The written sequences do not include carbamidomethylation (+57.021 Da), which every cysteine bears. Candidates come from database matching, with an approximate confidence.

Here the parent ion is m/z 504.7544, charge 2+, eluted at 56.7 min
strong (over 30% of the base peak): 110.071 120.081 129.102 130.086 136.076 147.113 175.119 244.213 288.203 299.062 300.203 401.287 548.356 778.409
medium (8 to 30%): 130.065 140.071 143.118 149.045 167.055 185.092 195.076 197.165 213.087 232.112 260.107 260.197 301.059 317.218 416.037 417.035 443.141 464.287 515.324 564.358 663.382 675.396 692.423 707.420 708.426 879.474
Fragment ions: Imm-F = 120.081, y2 = 288.203, y1 = 175.119, y6 = 778.409, y4 = 548.356, y3 = 401.287, y5 = 663.382, b4-H2O = 443.141, b2-H2O = 213.087
Peptide: ETDDFILR - high
Modified residues: none | Monoisotopic mass: 1007.4924 Da | Matched intensity: 27% | Bonds covered: 6 of 7 | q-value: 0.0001 | Organism: Entamoeba histolytica | Neutral mass: 1007.494 Da

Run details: The sample comes from Entamoeba histolytica HM-1:IMSS. Recorded for this sample: strain: HM-1:IMSS; material: trophozoites; genotype: empty vector (pEhEx-HA mock); treatment: DSP crosslinking; medium: BIS medium; extract: anti-HA co-immunoprecipitation eluate. Digestion: trypsin. The instrument was Orbitrap Fusion Lumos.